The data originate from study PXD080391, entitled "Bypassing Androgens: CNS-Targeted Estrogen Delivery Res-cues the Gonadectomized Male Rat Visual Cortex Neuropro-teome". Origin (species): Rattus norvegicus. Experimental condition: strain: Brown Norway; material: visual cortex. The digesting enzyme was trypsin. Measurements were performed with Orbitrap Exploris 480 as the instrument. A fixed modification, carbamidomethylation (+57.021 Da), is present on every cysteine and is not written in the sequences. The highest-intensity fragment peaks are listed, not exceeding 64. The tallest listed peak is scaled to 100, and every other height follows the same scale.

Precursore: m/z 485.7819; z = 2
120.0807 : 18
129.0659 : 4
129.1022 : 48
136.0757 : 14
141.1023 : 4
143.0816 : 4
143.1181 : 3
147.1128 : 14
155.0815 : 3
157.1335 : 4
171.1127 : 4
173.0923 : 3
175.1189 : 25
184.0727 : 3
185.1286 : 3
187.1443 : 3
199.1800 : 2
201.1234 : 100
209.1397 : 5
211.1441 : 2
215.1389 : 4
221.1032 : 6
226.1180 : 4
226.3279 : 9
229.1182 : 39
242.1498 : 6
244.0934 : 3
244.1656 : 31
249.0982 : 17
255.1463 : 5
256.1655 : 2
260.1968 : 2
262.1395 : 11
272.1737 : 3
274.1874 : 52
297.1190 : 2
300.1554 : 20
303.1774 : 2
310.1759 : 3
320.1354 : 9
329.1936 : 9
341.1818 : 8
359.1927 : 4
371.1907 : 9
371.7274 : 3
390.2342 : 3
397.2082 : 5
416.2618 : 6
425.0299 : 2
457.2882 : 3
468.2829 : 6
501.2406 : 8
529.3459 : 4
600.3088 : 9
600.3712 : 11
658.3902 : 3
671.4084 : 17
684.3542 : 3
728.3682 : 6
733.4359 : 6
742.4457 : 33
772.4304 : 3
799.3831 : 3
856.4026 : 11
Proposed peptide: DLAAIPKDK, probability 0.99
Mods: none; Calculated monoisotopic mass: 969.5495 Da; Error: -0.3 ppm; Intensity explained: 48%; Bonds covered: 6 of 8; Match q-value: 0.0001; Residues the ladder does not order: D1-L2, I5-P6
Peak assignments:
120.0807 : 18 [n/a]
129.0659 : 4 [n/a]
129.1022 : 48 [y1-H2O]
136.0757 : 14 [n/a]
141.1023 : 4 [n/a]
143.0816 : 4 [n/a]
143.1181 : 3 [n/a]
147.1128 : 14 [y1]
155.0815 : 3 [n/a]
157.1335 : 4 [n/a]
171.1127 : 4 [n/a]
173.0923 : 3 [n/a]
175.1189 : 25 [n/a]
184.0727 : 3 [n/a]
185.1286 : 3 [n/a]
187.1443 : 3 [n/a]
199.1800 : 2 [n/a]
201.1234 : 100 [a2]
209.1397 : 5 [n/a]
211.1441 : 2 [n/a]
215.1389 : 4 [n/a]
221.1032 : 6 [n/a]
226.1180 : 4 [n/a]
226.3279 : 9 [n/a]
229.1182 : 39 [b2]
242.1498 : 6 [n/a]
244.0934 : 3 [n/a]
244.1656 : 31 [n/a]
249.0982 : 17 [n/a]
255.1463 : 5 [n/a]
256.1655 : 2 [int LAA]
260.1968 : 2 [n/a]
262.1395 : 11 [y2]
272.1737 : 3 [n/a]
274.1874 : 52 [n/a]
297.1190 : 2 [n/a]
300.1554 : 20 [b3]
303.1774 : 2 [n/a]
310.1759 : 3 [n/a]
320.1354 : 9 [n/a]
329.1936 : 9 [n/a]
341.1818 : 8 [int PKD]
359.1927 : 4 [n/a]
371.1907 : 9 [b4]
371.7274 : 3 [y7(2+)]
390.2342 : 3 [y3]
397.2082 : 5 [n/a]
416.2618 : 6 [n/a]
425.0299 : 2 [n/a]
457.2882 : 3 [n/a]
468.2829 : 6 [n/a]
501.2406 : 8 [n/a]
529.3459 : 4 [n/a]
600.3088 : 9 [n/a]
600.3712 : 11 [y5]
658.3902 : 3 [n/a]
671.4084 : 17 [y6]
684.3542 : 3 [n/a]
728.3682 : 6 [n/a]
733.4359 : 6 [n/a]
742.4457 : 33 [y7]
772.4304 : 3 [n/a]
799.3831 : 3 [n/a]
856.4026 : 11 [n/a]